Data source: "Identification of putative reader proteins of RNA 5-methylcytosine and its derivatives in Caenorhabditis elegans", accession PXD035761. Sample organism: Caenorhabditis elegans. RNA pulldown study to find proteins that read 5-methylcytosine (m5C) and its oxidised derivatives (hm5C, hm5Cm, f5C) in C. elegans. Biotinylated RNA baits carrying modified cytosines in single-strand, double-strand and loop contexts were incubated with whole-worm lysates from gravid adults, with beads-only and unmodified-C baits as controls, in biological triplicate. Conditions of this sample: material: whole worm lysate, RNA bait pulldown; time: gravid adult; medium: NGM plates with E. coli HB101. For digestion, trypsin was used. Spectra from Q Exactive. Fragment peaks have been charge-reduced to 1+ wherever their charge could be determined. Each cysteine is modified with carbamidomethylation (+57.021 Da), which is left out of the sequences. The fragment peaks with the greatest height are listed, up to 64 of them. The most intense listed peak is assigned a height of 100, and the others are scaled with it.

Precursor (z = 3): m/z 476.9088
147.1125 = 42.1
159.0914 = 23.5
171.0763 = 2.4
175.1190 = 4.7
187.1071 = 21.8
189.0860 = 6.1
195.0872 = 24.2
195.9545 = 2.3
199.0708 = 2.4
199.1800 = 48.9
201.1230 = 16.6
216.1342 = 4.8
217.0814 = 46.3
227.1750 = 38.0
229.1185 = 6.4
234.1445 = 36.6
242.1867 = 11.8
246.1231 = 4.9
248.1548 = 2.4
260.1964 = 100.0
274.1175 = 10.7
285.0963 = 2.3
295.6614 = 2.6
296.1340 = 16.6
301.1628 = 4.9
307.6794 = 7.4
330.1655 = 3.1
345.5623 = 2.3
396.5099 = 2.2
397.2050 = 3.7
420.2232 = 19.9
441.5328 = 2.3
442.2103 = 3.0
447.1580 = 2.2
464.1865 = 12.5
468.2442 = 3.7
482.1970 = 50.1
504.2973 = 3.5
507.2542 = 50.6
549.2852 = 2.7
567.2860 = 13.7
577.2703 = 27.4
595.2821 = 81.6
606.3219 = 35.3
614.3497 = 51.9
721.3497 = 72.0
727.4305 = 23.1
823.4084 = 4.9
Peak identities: y1 = 147.1125; W immonium = 159.0914; int VS = 187.1071; b2 = 195.0872; int IL-CO = 199.1800; int DI-CO = 201.1230; y2-H2O = 216.1342; int IL = 227.1750; int DI = 229.1185; y2 = 234.1445; int SW-CO = 246.1231; int SW = 274.1175; b3 = 296.1340; y3 = 420.2232; b5-H2O = 464.1865; b5 = 482.1970; y4 = 507.2542; a6 = 567.2860; b6-H2O = 577.2703; b6 = 595.2821; y5 = 606.3219; y6 = 721.3497
Leading candidate: GHTADILDVSWSK
Probability correct: 99%
Modifications: none; Chemical formula: C63H97N17O21; Theoretical neutral mass: 1427.7045 Da; Precursor error: +0.1 ppm; Explained intensity: 68%; From protein: WD repeat-containing protein 44 (sym-4, G5EEV4); Residues: 715-727; Protein's organism: Caenorhabditis elegans; Precursor neutral mass: 1427.705 Da; Residues whose order the peaks leave open: G1-H2, A4-D5